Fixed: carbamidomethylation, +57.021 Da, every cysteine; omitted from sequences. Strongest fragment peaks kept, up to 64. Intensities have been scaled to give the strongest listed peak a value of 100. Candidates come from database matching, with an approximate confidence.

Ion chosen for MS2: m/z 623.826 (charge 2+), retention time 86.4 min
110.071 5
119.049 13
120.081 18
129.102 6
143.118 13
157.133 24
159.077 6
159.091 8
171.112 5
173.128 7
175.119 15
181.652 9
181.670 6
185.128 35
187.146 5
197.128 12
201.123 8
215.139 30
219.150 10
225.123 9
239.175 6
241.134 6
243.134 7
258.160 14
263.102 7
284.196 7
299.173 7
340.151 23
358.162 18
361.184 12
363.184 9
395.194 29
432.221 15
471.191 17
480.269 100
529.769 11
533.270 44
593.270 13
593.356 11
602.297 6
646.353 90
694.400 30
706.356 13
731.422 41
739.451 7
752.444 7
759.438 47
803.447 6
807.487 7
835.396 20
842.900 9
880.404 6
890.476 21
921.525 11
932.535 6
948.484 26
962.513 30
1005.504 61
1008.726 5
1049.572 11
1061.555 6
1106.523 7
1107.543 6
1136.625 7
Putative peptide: GLQLELTEGMR (probable)
Modified residues: none
Elemental formula: C52H91N15O18S
Share of listed intensity explained: 12%
From protein: Chaperonin GroEL 2 (groEL2, P9WPE7)
Protein positions: 182-192
Protein's organism: Mycobacterium tuberculosis
Observed mass: 1245.637 Da
Order taken from the database: G1-L2, T7-E8, G9-M10
Matched peaks: a2 = 143.118, b2 = 171.112, y1 = 175.119, b3 = 299.173, y3 = 363.184, y9-H2O++ = 529.769, y5 = 593.270, y6 = 706.356, y7 = 835.396, y8 = 948.484

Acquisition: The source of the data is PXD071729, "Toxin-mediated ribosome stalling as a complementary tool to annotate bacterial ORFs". The biological source of the sample is Mycobacterium tuberculosis H37Rv. The digesting enzyme was trypsin. Mass spectrometer used: Orbitrap Eclipse.